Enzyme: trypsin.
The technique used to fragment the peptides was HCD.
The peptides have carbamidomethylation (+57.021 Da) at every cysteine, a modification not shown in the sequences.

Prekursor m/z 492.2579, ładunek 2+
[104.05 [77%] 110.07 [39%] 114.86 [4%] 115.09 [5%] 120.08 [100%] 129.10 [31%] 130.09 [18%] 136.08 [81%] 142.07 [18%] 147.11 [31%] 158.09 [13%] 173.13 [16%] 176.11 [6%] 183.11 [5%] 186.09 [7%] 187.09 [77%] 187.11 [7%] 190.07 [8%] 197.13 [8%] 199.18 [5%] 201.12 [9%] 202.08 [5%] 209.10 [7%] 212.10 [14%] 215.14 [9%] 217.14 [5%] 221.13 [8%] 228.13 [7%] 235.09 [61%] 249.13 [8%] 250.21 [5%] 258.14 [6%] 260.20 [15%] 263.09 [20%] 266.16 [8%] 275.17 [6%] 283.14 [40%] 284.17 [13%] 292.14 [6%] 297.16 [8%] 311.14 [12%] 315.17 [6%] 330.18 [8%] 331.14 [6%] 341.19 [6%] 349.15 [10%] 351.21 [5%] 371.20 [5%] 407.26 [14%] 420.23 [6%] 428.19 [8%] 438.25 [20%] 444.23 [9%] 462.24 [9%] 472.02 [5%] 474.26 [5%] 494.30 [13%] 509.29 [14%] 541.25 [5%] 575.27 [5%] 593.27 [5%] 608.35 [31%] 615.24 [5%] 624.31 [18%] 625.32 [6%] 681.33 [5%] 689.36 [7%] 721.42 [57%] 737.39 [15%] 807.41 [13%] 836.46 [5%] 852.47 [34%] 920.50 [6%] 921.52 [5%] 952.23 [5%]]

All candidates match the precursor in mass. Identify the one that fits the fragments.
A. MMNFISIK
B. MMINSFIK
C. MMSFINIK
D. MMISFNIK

Option: B; peptide: MMINSFIK.

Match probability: 99%
Marked peaks: 147.11 -> y(1); 260.20 -> y(2); 407.26 -> y(3); 494.30 -> y(4); 608.35 -> y(5); 721.42 -> y(6); 852.47 -> y(7); 263.09 -> b(2); 129.10 -> y(1)-H2O; 130.09 -> y(1)-NH3; 235.09 -> a(2); 297.16 -> internal-INS-H2O; 315.17 -> internal-INS; 331.14 -> internal-NSF-H2O; 349.15 -> internal-NSF; 462.24 -> internal-INSF; 104.05 -> Imm-M; 120.08 -> Imm-F